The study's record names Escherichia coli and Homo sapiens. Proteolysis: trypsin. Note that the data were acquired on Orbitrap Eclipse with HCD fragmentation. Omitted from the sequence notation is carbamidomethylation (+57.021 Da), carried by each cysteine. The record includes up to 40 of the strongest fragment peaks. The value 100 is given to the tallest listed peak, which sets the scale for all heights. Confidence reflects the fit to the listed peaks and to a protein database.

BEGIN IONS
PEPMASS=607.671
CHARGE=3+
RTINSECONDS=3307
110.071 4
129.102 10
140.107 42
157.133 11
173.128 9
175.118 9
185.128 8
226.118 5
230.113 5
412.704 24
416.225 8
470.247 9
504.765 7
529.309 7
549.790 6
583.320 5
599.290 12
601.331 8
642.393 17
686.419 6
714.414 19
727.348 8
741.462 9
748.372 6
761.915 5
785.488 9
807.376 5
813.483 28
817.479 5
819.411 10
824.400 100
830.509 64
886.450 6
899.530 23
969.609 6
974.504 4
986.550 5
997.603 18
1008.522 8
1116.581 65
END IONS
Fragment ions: y7 (824.400) | b7 (813.483) | y7++ (412.704) | b6 (714.414) | b8 (997.603) | y5 (599.290) | y1 (175.118) | a7 (785.488) | y4 (470.247) | b5 (601.331) | y8 (1008.522) | y6 (727.348) | y8++ (504.765) | a6 (686.419) | a8 (969.609) | int(PQ) (226.118) | y7-NH3 (807.376) | b5-H2O (583.320) | imm(H) (110.071)
Rank 1: RTEITIVK[Propionyl]PQESAHR
Assignment confidence: 90%
Formula: C78H133N25O25
Theoretical neutral mass: 1819.9904 Da
Protein match: Septin-9 (SEPTIN9, Q9UHD8)
Protein positions: 149-163
Organism: Homo sapiens
Observed mass: 1819.991 Da
Order not shown by the fragments: R1-T5, S12-H14